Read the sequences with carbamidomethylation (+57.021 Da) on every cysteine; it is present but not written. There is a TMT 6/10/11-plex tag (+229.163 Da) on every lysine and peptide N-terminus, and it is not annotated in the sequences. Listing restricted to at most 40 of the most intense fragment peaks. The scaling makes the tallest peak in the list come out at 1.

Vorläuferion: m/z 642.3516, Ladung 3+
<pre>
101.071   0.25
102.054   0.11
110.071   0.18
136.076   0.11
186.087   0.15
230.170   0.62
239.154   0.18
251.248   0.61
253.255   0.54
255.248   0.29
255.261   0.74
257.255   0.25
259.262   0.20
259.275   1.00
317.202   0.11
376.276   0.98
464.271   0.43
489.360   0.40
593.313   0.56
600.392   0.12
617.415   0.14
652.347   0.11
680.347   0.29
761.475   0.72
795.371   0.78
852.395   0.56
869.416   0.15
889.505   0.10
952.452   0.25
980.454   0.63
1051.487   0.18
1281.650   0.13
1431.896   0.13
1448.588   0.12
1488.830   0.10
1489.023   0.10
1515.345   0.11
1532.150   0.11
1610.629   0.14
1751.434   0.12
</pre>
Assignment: SFESDGQALGSQIK
Estimated probability: 99%
Could also be: none
PTMs: only the fixed ones
Chemical formula: C78[13C]8H139N19[15N]2O28
Bond coverage: 12 of 13
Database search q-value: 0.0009
Organism: Mytilus galloprovincialis
Observed mass: 1924.033 Da
Peak annotations: 376.276 is y1 +K, 489.360 is y2 +I, 617.415 is y3 +Q, 761.475 is y5 +GS, 317.202 is b1 +S, 464.271 is b2 +F, 593.313 is b3 +E, 680.347 is b4 +S, 795.371 is b5 +D, 852.395 is b6 +G, 980.454 is b7 +Q, 1051.487 is b8 +A, 600.392 is y3-NH3, 652.347 is a4, 952.452 is a7, 186.087 is int(GQ), 101.071 is imm. Q, 102.054 is imm. E, 230.170 is cleaved tag

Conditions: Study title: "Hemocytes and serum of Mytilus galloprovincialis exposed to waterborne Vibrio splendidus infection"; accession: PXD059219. The sample under study is from Mytilus galloprovincialis. Recorded for this sample: run type: fraction series; material: hemocytes; tmt mix: 5 control and 5 Vibrio splendidus infected pools; fraction: high pH fraction 4. The protein sample was treated with trypsin for digestion. The spectra were recorded on LTQ Orbitrap Elite.